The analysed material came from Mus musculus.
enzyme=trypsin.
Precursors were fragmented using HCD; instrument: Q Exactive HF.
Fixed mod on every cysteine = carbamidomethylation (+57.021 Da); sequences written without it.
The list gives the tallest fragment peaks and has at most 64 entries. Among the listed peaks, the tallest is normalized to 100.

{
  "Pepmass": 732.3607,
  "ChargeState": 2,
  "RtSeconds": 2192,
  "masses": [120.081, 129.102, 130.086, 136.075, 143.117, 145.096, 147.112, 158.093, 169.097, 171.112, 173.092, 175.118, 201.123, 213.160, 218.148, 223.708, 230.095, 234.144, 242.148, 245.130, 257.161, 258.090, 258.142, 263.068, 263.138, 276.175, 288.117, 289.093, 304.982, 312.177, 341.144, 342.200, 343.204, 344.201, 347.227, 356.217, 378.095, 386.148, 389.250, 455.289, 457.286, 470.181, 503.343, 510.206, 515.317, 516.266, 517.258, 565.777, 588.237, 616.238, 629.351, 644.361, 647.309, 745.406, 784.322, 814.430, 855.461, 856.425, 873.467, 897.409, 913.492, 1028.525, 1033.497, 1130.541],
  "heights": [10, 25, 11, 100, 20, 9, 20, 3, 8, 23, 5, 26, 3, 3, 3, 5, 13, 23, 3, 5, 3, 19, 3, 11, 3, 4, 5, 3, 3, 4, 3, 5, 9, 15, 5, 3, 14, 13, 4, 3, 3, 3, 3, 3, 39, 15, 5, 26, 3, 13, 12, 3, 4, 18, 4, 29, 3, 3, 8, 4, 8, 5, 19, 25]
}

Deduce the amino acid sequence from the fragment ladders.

Given a precursor m/z of 732.3607 and a charge of 2+, the neutral mass equals 1462.707 Da.

y ladder from the C-terminus, baseline water + proton = 19.018:
y1 147.112: +128.094 = K
y2 234.144: +87.032 = S
y3 347.227: +113.083 = L/I
y5 515.317: +168.090 = a gap that could be A + P
y6 644.361: +129.044 = E
y7 745.406: +101.045 = T
y8 873.467: +128.061 = Q
y9 1033.497: +160.030 = C(+57.02)
y10 1130.541: +97.044 = P
Mass difference, last y ion to MH+: 333.17 = residues left unassigned

Together the steps give (333.17 Da)PCQTE(168.090 Da)LSK, with each open stretch written as its mass. L stands for leucine or isoleucine, which have the same mass.

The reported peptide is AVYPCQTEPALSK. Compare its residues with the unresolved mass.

Gap 333.17 -> AVY (333.169)
Gap 168.090 -> PA (168.090)
Its calculated mass is 1462.713 Da, and the precursor gives 1462.707.

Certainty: 0.99
Fragment ions:
- 129.102: y(1)-18
- 130.086: y(1)-17
- 136.075: imm(Y)
- 143.117: a(2)
- 147.112: y(1)
- 169.097: int PA
- 171.112: b(2)
- 201.123: int LS
- 230.095: int PC-28
- 234.144: y(2)
- 258.090: int PC
- 263.138: int VY
- 347.227: y(3)
- 386.148: int PCQ
- 515.317: y(5)
- 565.777: y(10)^2
- 616.238: int PCQTE
- 644.361: y(6)
- 647.309: y(11)^2
- 745.406: y(7)
- 855.461: y(8)-18
- 873.467: y(8)
- 1033.497: y(9)
- 1130.541: y(10)